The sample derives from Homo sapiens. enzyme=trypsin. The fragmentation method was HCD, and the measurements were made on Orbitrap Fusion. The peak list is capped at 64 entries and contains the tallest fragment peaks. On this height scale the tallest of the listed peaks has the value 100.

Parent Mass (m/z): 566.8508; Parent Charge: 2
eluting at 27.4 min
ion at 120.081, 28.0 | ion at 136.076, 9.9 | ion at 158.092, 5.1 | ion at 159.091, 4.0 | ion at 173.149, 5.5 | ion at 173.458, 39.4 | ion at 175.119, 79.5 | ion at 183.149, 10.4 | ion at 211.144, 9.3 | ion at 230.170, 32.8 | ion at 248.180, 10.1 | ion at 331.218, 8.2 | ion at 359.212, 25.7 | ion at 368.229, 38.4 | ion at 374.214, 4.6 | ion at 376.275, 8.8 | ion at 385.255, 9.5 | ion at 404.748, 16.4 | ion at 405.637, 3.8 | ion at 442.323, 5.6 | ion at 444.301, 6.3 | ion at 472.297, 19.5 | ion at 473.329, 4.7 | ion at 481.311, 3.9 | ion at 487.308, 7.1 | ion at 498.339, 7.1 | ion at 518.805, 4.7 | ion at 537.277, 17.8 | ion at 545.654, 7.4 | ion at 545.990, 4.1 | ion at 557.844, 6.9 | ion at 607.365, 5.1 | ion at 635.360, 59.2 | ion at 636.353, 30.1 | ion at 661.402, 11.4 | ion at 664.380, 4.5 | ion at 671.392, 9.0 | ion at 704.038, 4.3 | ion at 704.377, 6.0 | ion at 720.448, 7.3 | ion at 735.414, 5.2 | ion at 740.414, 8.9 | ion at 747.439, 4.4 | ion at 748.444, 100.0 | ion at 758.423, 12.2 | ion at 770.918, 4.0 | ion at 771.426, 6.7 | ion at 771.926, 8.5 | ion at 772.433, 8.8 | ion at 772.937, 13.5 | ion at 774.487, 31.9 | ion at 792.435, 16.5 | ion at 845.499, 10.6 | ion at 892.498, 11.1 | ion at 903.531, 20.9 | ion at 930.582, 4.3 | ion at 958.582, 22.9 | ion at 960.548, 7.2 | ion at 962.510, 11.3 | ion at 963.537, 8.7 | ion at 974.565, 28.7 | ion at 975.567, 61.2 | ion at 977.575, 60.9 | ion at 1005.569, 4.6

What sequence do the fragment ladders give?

The precursor appears at m/z 566.8508 with charge 2+; its neutral mass is 1131.687 Da.

The y ladder begins at 19.018 (water plus a proton) and is read from the C-terminus:
y1 175.119: +156.101 = R
y3 385.255: +210.136 = maybe L/I + P; order not shown
y4 498.339: +113.084 = L/I
y5 661.402: +163.063 = Y
y6 774.487: +113.085 = L/I
End of the y ladder to MH+: 358.21 = E with the terminal +229.16

b series, N-terminal residue first, counted from a proton (1.007):
b1 359.212: +358.205 = E with the terminal +229.16
b2 472.297: +113.085 = L/I
b3 635.360: +163.063 = Y
b4 748.444: +113.084 = L/I
b5 845.499: +97.055 = P
b6 958.582: +113.083 = L/I
MH+ - H2O - last b ion: 156.10 = R

Sequence matched: (+229.16)-EIYLPIR (theoretical mass 1131.685 Da). These steps cannot tell L from I.

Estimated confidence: 99%
Annotation: 136.076 immonium Y, 158.092 y1-17, 175.119 y1, 183.149 int LP-28, 211.144 int LP, 230.170 whole tag, 331.218 a1, 359.212 b1, 368.229 y3-17, 385.255 y3, 444.301 a2, 472.297 b2, 481.311 y4-17, 498.339 y4, 557.844 prec-18^2+, 607.365 a3, 635.360 b3, 661.402 y5, 720.448 a4, 748.444 b4, 774.487 y6, 845.499 b5, 930.582 a6, 958.582 b6